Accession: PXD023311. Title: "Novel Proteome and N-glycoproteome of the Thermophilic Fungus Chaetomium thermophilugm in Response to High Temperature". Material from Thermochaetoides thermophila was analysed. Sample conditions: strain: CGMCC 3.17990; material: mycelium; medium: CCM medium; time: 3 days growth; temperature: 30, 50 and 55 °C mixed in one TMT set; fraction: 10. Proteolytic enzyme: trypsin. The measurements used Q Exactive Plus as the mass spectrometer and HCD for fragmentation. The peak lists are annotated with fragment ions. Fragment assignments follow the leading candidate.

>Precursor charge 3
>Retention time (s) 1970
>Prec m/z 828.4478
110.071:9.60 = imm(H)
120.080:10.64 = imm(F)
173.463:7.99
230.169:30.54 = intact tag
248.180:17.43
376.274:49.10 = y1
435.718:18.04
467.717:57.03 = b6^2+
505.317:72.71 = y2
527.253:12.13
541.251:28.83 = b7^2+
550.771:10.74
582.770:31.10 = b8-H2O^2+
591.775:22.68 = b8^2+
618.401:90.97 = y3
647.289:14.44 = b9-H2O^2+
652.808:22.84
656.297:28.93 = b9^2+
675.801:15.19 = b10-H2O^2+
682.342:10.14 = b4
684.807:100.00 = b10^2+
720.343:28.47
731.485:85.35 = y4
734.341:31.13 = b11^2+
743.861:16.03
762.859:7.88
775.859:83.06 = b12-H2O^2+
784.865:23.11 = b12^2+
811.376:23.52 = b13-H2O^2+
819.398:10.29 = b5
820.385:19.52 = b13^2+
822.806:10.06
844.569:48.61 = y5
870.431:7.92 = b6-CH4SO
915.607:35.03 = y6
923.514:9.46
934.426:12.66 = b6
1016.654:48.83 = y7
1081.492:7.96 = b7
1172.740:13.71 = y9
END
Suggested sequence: [+229.1629]-FM[+15.9949]ASHDFTEGVTALLIEK[+229.1629] (high)
Monoisotopic mass: 2482.3183 Da
Error: +1.3 ppm
Share of listed intensity explained: 86%
Backbone bonds with an ion: 14 of 17
Source protein: 3-hydroxyisobutyryl-CoA hydrolase (CTHT_0061360, G0SFA5)
Position in protein: 387-404
Species: Chaetomium thermophilum
Stretches of unproven order: F1-S4